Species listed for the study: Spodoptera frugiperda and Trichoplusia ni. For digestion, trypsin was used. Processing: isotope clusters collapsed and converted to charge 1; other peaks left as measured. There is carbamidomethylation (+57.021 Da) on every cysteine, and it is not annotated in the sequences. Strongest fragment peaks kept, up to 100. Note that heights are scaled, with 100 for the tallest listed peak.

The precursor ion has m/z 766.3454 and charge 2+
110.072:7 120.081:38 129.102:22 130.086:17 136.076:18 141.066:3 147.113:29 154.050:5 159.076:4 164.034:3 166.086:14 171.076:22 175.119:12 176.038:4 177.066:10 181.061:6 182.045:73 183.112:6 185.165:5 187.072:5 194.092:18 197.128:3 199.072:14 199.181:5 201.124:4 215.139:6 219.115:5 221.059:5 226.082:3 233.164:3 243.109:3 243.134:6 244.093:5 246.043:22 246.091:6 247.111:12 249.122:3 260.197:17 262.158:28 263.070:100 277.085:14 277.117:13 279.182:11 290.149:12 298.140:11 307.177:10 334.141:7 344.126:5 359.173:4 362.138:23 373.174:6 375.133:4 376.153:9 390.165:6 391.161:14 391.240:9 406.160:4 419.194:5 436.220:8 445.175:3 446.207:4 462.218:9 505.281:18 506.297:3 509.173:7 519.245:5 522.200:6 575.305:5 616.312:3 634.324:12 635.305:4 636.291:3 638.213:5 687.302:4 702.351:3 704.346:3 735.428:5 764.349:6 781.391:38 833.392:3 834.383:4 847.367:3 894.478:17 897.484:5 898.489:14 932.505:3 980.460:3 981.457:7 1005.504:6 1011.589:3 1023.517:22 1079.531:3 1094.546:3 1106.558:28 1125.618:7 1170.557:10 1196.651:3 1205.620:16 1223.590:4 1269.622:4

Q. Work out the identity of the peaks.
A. y1 (147.113), y2 (260.197), y3 (391.240), y4 (505.281), y5 (634.324), y6 (781.391), y7 (894.478), y8 (1023.517), y9 (1170.557), y10 (1269.622), b2 (263.070), b3 (362.138), b4 (509.173), b5 (638.213), y1-H2O (129.102), y1-NH3 (130.086), y5-H2O (616.312), y8-H2O (1005.504), y9-CH4SO (1106.558), y10-CH4SO (1205.620), b2-CH4SO (199.072), b3-CH4SO (298.140), b3-H2O (344.126), b4-CH4SO (445.175), b6-CH4SO (687.302), a3 (334.141), int NML (359.173), int ENM (375.133), int VM(ox)E (376.153), int FEN (391.161), int EIFE (519.245), int FENM (522.200), immonium F (120.081)

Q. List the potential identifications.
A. DM(ox)VM(ox)EIFENMLK (0.99)

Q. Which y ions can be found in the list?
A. y1, y2, y3, y4, y5, y6, y7, y8, y9 and y10.